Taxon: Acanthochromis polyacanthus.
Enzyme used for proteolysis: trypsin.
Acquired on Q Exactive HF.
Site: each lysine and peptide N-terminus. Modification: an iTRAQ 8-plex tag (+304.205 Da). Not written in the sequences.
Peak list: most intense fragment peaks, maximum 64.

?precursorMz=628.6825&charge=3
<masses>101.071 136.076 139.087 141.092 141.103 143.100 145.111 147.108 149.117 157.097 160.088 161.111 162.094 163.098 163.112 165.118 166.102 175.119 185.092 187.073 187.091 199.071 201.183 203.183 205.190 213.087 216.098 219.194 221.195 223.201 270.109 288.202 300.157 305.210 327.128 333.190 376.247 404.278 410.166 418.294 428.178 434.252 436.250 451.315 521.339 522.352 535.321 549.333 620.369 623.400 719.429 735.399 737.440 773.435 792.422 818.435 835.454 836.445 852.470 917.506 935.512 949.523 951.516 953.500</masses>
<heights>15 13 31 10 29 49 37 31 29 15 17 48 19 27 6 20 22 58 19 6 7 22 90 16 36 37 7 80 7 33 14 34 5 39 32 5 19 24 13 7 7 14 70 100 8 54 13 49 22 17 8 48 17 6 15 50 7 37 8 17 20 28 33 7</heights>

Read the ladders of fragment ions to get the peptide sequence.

Precursor m/z = 628.6825, charge = 3+, neutral mass = 1883.026 Da.

y series, read from the C-terminus, starting from water plus a proton (19.018):
y1 451.315: +432.297 = K(+304.21)
y2 522.352: +71.037 = A
y3 623.400: +101.048 = T
y4 737.440: +114.040 = N
y5 852.470: +115.030 = D
y6 949.523: +97.053 = P
From the final y ion to the full peptide (MH+): 934.51 = a stretch that the mass alone does not identify

The b ions, taken from the N-terminus, build up from a proton (1.007):
b1 436.250: +435.243 = M with the terminal +304.21
b2 549.333: +113.083 = L/I
b3 620.369: +71.036 = A
b4 735.399: +115.030 = D
b5 836.445: +101.046 = T
b6 935.512: +99.067 = V

For the matched peptide, MIADTVPDNTAK, the calculated mass is 1883.028 Da. The mass differences alone cannot distinguish L from I.

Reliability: 0.99
Fragment annotation: 305.210 intact tag, 327.128 PDN internal, 428.178 PDNT internal, 436.250 b1, 451.315 y1, 521.339 a2, 522.352 y2, 549.333 b2, 620.369 b3, 623.400 y3, 719.429 y4-H2O, 735.399 b4, 737.440 y4, 818.435 b5-H2O, 836.445 b5, 852.470 y5, 917.506 b6-H2O, 935.512 b6, 949.523 y6